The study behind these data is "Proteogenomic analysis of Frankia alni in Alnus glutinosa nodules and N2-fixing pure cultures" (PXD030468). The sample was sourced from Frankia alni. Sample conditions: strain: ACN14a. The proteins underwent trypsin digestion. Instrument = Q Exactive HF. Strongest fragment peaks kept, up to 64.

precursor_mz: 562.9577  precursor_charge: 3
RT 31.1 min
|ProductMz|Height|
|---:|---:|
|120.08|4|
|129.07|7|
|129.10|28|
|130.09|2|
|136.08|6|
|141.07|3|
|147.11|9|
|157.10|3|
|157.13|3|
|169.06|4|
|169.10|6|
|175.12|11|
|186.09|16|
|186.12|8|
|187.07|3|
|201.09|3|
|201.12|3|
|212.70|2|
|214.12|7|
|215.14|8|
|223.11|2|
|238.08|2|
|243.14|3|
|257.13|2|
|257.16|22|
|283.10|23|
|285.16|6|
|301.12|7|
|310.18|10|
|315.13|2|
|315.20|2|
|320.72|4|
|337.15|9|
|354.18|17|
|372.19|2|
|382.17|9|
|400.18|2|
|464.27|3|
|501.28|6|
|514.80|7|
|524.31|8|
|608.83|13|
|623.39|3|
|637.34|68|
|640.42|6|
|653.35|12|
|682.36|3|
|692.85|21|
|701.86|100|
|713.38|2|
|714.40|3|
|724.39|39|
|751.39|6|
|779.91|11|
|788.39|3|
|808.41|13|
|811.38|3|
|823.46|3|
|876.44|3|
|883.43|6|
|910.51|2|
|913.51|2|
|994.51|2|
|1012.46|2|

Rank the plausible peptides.
AGGVEGGMTTGEPLRVR, probability 0.99

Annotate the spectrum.
129.07: b2
129.10: GV-CO internal
157.10: GV internal
169.06: EG-H2O internal
175.12: y1
186.09: b3
187.07: EG internal
214.12: GGV internal
257.16: y2-NH3
285.16: b4
320.72: y5^2
464.27: y8^2
514.80: y9^2
608.83: y11^2
623.39: y5-NH3
637.34: y12^2
640.42: y5
692.85: y13-H2O^2
701.86: y13^2
751.39: y14^2
779.91: y15^2
808.41: y16^2
910.51: y8-NH3